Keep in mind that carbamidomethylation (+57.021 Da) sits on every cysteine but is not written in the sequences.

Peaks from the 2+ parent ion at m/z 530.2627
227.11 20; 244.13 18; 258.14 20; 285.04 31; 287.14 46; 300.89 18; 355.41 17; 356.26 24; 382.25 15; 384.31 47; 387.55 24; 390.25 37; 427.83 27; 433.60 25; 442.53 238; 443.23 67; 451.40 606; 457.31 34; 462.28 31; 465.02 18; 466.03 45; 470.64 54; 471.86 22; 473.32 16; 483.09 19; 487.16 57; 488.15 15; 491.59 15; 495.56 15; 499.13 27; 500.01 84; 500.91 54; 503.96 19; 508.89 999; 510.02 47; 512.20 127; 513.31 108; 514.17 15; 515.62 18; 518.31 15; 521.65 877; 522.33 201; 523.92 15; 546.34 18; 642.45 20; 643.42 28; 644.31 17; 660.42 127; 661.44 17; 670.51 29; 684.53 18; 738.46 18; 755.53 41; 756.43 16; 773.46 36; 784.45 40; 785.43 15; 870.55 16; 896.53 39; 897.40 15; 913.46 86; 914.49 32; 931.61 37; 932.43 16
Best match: (carb)-DQINRGGEK - highly likely
PTMs: carbamylation on the N-terminus | Bonds covered: 6 of 8 | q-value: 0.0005 | Protein: 2,3-dihydroxybenzoate-AMP ligase (dhbE, P40871) | Stretches of unproven order: N4-R5
Fragment annotation:
mz,ion
390.25,y4
660.42,y6 +NR
773.46,y7 +I
451.40,y8²⁺ +Q
287.14,b2 +(carb)-DQ
670.51,b5 +INR
784.45,b7 +GG
913.46,b8 +E
643.42,y6-NH3
755.53,y7-H2O
442.53,y8-H2O²⁺
896.53,b8-NH3
521.65,p-H2O²⁺
661.44,y6 iso1
785.43,b7 iso1
897.40,b8-NH3 iso1
914.49,b8 iso1

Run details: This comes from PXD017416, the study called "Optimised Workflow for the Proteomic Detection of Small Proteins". Derived from Bacillus subtilis subsp. subtilis str. 168. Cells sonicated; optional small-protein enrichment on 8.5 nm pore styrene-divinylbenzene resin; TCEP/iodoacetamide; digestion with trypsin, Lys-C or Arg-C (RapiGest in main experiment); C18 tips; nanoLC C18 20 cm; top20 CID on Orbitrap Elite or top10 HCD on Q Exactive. Conditions of this sample: strain: 168 trp+; material: cells; extract: Lys-C digest; method: LTQ Orbitrap Elite, CID. The peptides result from digestion with trypsin. Dissociation method: CID. Expect fragment mass errors of up to 0.5 m/z.